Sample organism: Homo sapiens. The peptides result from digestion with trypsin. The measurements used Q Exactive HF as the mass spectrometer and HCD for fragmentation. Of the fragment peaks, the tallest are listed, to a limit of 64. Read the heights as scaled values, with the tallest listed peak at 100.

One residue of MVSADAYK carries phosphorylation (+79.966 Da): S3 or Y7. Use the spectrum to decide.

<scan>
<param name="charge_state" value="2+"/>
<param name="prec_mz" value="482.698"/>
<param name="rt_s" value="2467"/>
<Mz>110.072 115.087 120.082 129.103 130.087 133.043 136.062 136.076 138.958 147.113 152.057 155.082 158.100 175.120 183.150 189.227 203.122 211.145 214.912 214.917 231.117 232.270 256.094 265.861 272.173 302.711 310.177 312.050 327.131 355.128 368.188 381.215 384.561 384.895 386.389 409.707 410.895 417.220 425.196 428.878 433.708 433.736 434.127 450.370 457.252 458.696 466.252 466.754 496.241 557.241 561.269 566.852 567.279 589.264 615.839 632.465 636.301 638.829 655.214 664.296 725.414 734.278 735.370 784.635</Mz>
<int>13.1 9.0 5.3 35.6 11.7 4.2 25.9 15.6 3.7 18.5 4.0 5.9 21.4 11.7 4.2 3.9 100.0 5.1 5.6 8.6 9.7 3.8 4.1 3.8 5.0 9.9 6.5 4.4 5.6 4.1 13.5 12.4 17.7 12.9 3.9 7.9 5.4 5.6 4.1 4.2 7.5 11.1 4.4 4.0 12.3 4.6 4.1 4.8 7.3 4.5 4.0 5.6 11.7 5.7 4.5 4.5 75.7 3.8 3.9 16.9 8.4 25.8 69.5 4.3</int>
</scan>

What is seen for y3 at 381.215, y4 at 496.241 and y5 at 567.279 fits S3 and does not fit Y7. It is on S3, making the peptide MVS[Phospho]ADAYK.

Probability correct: 99%
Peak identities: y1 at 147.113, y2 at 310.177, y3 at 381.215, y4 at 496.241, y5 at 567.279, y6 at 734.278, b2 at 231.117, b6 at 655.214, y1-H2O at 129.103, y1-NH3 at 130.087, y6-H3PO4 at 636.301, y7-H3PO4 at 735.370, y7-H3PO4 2+ at 368.188, b6-H3PO4 at 557.241, a2 at 203.122, parent-H3PO4 2+ at 433.708, immonium Y at 136.076